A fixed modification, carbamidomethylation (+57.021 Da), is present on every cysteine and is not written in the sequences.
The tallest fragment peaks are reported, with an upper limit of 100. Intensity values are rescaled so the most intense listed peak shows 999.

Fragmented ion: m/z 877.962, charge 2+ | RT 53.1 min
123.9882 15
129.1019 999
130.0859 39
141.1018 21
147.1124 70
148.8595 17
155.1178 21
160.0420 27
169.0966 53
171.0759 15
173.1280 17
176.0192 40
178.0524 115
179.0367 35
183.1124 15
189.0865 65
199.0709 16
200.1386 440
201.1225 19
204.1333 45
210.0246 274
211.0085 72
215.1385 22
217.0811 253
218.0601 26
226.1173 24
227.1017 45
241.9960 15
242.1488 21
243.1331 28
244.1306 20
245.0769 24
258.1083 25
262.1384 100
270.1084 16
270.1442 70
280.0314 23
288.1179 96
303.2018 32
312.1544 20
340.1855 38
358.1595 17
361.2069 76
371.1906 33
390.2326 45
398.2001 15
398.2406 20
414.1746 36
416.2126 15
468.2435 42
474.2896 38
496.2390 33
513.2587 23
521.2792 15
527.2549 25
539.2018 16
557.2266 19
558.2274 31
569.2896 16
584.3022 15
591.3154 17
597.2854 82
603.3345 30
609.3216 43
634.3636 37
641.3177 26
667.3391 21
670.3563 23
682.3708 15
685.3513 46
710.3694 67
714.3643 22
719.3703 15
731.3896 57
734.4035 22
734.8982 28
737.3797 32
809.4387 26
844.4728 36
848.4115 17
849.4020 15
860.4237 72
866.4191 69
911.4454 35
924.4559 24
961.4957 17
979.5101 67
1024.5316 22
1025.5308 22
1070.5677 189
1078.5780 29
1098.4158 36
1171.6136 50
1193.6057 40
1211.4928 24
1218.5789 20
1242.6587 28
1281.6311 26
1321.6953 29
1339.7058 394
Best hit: SEAKPATPEIQEIVDK, probability 0.99
Modifications: none | Formula: C76H127N19O28 | Theoretical neutral mass: 1753.9098 Da | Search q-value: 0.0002 | Protein: Cystatin-A (CSTA, P01040) | Protein positions: 7-22 | Observed mass: 1753.909 Da | Order not fixed by the main ion series: S1-E2, P8-E9
Matched peaks: 129.1019 y(1)-H2O; 130.0859 y(1)-NH3; 147.1124 y(1); 189.0865 a(2); 199.0709 b(2)-H2O; 217.0811 b(2); 244.1306 y(2)-H2O; 262.1384 y(2); 270.1084 b(3)-H2O; 270.1442 PAT internal; 288.1179 b(3); 340.1855 PEI internal; 361.2069 y(3); 371.1906 EIQ internal; 398.2001 b(4)-H2O; 398.2406 KPAT internal; 416.2126 b(4); 468.2435 PEIQ internal; 474.2896 y(4); 496.2390 b(5)-NH3; 513.2587 b(5); 584.3022 b(6); 597.2854 PEIQE internal; 603.3345 y(5); 609.3216 PATPEI internal; 641.3177 b(12)++; 667.3391 b(7)-H2O; 670.3563 y(12)++; 685.3513 b(7); 710.3694 PEIQEI internal; 714.3643 y(6)-NH3; 731.3896 y(6); 734.4035 y(13)++; 844.4728 y(7); 911.4454 b(9); 1024.5316 b(10); 1025.5308 b(10) 13C; 1070.5677 y(9); 1171.6136 y(10); 1242.6587 y(11); 1281.6311 b(12); 1321.6953 y(12)-H2O; 1339.7058 y(12)

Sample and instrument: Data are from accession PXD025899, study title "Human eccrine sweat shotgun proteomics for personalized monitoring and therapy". Source species: Homo sapiens. The sample: run type: pooled QC. Enzyme used for proteolysis: trypsin. Setup: Q Exactive Plus, HCD.